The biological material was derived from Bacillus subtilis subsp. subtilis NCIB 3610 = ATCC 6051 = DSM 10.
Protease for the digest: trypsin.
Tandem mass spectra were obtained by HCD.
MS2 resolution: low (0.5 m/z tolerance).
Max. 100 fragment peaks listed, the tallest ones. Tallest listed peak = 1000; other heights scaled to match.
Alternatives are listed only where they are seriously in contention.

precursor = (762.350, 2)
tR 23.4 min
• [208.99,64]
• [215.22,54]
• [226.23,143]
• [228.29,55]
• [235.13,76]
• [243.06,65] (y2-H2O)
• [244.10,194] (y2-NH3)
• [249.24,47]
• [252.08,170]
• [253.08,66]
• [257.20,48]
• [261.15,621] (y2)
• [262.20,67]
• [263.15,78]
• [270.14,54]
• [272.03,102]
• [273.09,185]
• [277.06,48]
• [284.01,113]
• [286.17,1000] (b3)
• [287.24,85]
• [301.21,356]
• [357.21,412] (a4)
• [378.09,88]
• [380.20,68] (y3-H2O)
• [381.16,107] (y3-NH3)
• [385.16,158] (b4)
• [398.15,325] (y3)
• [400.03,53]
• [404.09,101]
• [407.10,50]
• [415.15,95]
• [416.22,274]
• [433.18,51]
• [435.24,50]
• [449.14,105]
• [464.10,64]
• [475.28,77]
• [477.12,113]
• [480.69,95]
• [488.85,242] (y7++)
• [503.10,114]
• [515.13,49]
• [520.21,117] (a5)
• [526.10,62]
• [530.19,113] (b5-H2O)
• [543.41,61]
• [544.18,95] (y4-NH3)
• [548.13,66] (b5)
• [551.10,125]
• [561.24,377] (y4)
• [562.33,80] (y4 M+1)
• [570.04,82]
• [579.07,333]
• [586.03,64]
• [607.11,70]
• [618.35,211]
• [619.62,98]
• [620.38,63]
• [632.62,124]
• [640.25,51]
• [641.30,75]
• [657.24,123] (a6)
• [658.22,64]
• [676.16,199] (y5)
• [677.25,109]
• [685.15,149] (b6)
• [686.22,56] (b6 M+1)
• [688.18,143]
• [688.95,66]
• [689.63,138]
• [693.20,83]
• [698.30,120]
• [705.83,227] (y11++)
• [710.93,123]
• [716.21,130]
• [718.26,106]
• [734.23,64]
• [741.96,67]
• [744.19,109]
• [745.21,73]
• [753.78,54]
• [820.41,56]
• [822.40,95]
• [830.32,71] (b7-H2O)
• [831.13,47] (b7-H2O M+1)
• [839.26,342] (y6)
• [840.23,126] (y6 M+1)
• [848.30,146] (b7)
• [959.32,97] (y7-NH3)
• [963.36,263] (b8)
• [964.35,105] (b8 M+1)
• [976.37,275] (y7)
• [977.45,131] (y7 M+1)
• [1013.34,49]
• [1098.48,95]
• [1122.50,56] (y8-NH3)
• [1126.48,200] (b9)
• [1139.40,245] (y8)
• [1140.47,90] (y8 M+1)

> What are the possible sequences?
LGDVYHYDYHNK
Confidence: 99%